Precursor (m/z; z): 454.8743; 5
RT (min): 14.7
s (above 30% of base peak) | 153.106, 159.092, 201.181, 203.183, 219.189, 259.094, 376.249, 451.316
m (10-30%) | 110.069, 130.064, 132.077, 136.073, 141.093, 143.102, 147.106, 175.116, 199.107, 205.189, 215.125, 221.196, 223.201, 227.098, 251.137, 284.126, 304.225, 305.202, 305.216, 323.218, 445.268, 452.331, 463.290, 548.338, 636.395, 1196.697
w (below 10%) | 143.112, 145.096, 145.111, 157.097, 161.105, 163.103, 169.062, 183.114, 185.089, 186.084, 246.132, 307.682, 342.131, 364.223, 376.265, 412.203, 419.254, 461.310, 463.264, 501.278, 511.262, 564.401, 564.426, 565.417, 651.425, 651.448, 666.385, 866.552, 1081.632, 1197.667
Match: (+304.21)-ASWK(+304.21)DPEGQVIK(+304.21)
Posterior probability: 0.90
Chemical formula: C82[13C]21H168N25[15N]3O28 | Calculated mass: 2269.3198 Da | Mass error: +6.7 ppm | Explained intensity: 22% | Bonds covered: 4 of 11 | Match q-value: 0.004 | Measured neutral mass: 2269.335 Da | Residues the ladder does not order: S2-D5, P6-V10
Fragment ions: y1+ at 451.316 | y2+ at 564.401 | b1+ at 376.249 | b5+ at 1196.697 | b2-H2O+ at 445.268 | internal DPE at 342.131 | W immonium at 159.092

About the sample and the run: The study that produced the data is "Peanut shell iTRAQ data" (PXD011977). The sample under study is from Arachis hypogaea. The sample: run type: fraction series; material: shell; extract: high-pH reversed-phase peptide fraction; itraq channels: mixed treatment conditions. The digest was prepared with trypsin. Measurements were performed with TripleTOF 5600 as the instrument.